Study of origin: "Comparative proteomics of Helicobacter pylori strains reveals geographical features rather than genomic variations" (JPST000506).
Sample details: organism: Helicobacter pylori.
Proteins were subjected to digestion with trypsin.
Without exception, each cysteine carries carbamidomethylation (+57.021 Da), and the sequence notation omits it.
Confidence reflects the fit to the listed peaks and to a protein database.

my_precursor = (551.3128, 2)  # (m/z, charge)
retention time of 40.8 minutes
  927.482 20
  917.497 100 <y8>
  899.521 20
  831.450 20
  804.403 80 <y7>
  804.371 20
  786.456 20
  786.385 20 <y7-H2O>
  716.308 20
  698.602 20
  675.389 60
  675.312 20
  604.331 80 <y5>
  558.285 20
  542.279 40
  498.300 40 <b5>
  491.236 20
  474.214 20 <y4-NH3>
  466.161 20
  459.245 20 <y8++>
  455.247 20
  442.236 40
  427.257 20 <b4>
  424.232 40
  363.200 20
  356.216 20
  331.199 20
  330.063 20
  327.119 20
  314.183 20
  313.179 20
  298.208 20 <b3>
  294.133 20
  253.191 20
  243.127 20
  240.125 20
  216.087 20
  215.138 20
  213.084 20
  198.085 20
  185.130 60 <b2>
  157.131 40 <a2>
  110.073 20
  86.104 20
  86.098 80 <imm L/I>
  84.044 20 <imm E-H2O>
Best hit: ALIEALQSEK
Confidence in the match: high
PTMs: none | Precursor mass error: +3.0 ppm | Explained intensity: 44% | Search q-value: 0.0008 | Measured neutral mass: 1100.611 Da | Residues whose order the peaks leave open: A1-L2, L6-K10